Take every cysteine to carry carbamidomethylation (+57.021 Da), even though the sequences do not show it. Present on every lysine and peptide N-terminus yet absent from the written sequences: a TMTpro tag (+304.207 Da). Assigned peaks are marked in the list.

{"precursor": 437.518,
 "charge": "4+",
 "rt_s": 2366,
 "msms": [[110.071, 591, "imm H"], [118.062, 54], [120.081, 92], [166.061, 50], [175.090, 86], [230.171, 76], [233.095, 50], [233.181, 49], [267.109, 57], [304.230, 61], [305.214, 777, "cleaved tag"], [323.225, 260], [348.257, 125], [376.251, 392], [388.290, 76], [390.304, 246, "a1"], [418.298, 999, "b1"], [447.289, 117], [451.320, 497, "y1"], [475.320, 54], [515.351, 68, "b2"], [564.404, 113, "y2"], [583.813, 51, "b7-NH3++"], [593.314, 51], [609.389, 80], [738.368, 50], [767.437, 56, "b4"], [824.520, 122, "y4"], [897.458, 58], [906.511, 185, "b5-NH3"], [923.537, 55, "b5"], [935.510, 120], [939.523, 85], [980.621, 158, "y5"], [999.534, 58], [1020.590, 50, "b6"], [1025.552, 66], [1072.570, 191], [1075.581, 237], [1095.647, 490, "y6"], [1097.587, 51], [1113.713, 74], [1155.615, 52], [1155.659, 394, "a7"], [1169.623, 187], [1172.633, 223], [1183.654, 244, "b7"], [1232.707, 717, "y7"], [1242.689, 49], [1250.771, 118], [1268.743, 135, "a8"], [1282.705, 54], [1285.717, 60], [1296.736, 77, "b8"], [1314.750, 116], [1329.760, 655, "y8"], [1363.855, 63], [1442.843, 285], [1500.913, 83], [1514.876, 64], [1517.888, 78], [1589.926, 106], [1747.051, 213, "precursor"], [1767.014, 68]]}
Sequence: LPHDRPYLK
Match confidence: high
Modified residues: only the fixed ones
Chemical formula: C69[13C]14H133N17[15N]4O19
Theoretical neutral mass: 1746.0438 Da
Backbone bonds with an ion: 8 of 8
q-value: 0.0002
Source protein: Ufm1-specific protease 2 (Ufsp2, Q5XIB4)
Protein positions: 228-236
Species: Rattus norvegicus

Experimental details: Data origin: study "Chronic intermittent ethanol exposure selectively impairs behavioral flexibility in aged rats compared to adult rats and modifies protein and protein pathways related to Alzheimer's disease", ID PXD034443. Species sampled: Rattus norvegicus. The sample: material: hippocampus; time: aged (70 weeks old at start); tmt mix: ethanol gavage and water gavage rats; fraction: 12. The proteins had been digested by trypsin. Instrument = Q Exactive HF.